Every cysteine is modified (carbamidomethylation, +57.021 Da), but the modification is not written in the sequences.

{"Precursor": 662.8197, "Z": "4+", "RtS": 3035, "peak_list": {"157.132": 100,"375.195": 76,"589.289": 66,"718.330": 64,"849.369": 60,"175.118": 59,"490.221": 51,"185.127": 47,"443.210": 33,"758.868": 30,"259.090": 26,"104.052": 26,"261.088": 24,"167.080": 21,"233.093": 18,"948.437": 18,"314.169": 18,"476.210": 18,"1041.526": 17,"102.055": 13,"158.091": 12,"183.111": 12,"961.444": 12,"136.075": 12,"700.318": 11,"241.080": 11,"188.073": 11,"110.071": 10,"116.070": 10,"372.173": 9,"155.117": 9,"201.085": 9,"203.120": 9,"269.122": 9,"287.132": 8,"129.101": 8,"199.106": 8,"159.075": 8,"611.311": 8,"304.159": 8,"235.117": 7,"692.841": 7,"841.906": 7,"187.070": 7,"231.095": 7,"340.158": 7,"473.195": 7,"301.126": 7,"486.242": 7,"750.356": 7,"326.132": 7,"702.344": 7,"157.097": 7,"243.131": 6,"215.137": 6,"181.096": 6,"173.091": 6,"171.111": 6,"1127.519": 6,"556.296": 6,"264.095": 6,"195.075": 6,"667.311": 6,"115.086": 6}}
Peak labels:
y1 +R 175.118
y2 +E 304.159
y3 +A 375.195
y4 +D 490.221
y5 +V 589.289
y6 +E 718.330
y7 +M 849.369
y8 +V 948.437
b2 +AI 185.127
b3 +E 314.169
b4 +E 443.210
b5 +I 556.296
b9 1041.526
b13 2+ 758.868
y1-NH3 158.091
y2-NH3 287.132
y4-NH3 473.195
y6-H2O 700.318
b11-H2O 2+ 611.311
b12-H2O 2+ 692.841
b13-NH3 2+ 750.356
b15-H2O 2+ 841.906
a2 157.132
internal DA-CO 159.075
internal IG 171.111
internal AE-CO 173.091
internal PT-H2O 181.096
internal DA 187.070
internal PT 199.106
internal AE 201.085
internal IE-CO 215.137
internal EE-CO 231.095
internal ME-CO 233.093
internal HP 235.117
internal EE-H2O 241.080
internal IE 243.131
internal EE 259.090
internal ME 261.088
internal YH 301.126
internal IEE 372.173
internal PTYN 476.210
internal GKYH 486.242
imm(E) 102.055
imm(M) 104.052
imm(H) 110.071
imm(Y) 136.075
Rank 1: AIEEIGKYHPTYNPSVMEVDAER [99%]
Modifications: none; Monoisotopic mass: 2647.2588 Da; Precursor mass error: -3.4 ppm; Matched intensity: 86%; Bonds covered: 14 of 22; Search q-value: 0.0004; Observed mass: 2647.250 Da; Residues whose order the peaks leave open: A1-I2, G6-H9, P10-N13, P14-S15

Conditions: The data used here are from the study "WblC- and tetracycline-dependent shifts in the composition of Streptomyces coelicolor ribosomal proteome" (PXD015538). Species: Streptomyces coelicolor A3(2). Sample conditions: strain: A3(2); material: 70S ribosome fraction; genotype: wblC deletion mutant; treatment: tetracycline; dose: 0.25 µg/ml; time: 2 h. Proteins were cut into peptides with trypsin. Instrument: Q Exactive; fragmentation: HCD.